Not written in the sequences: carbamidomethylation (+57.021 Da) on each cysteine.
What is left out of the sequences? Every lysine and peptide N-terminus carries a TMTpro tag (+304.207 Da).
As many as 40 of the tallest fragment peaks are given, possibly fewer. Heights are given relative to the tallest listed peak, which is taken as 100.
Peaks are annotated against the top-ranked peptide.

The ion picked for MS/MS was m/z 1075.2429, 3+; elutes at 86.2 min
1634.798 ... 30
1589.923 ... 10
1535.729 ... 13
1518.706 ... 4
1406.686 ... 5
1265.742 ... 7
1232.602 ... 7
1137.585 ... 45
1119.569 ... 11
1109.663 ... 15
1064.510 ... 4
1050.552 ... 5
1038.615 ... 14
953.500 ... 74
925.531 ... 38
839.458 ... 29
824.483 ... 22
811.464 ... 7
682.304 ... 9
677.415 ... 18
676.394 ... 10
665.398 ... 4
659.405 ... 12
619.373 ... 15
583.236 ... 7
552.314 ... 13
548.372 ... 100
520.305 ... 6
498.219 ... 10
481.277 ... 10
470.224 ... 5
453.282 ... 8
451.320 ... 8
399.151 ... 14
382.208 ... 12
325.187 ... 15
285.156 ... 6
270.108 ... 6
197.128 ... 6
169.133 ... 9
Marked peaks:
mz,ion
169.133,internal VP-28
197.128,internal VP
270.108,internal PGD
285.156,internal VQG
325.187,internal PVQ
382.208,internal PVQG
399.151,internal PGDE
451.320,y1
481.277,internal PVQGV
498.219,internal PGDEV
520.305,b2
548.372,y2
552.314,internal PVQGVA
583.236,internal PSPGDE
619.373,b3
659.405,y3-18
676.394,b4
677.415,y3
811.464,a5
824.483,y4
839.458,b5
925.531,y5
953.500,b6
1038.615,y6
1050.552,b7
1119.569,b8-18
1137.585,b8
1265.742,y9
1406.686,b11
1518.706,b12-17
1535.729,b12
1589.923,y12
1634.798,b13
Interpretation: TNVGYNPSPGDEVPVQGVAITFEPK - secure
Modifications: only the fixed ones
Monoisotopic mass: 3222.7058 Da
Share of listed intensity explained: 92%
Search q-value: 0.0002
From protein: Voltage-dependent L-type calcium channel subunit beta-1 (Cacnb1, P54283)
Organism: Rattus norvegicus

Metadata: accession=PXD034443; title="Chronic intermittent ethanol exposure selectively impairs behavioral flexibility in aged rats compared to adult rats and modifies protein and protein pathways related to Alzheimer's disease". Material from Rattus norvegicus was analysed. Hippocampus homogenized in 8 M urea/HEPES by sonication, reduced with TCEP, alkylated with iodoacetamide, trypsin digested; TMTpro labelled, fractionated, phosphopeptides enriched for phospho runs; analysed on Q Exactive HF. Conditions of this sample: material: hippocampus; time: aged (70 weeks old at start); tmt mix: ethanol gavage and water gavage rats; fraction: 24. The protease here was trypsin. Mass spectrometer used: Q Exactive HF.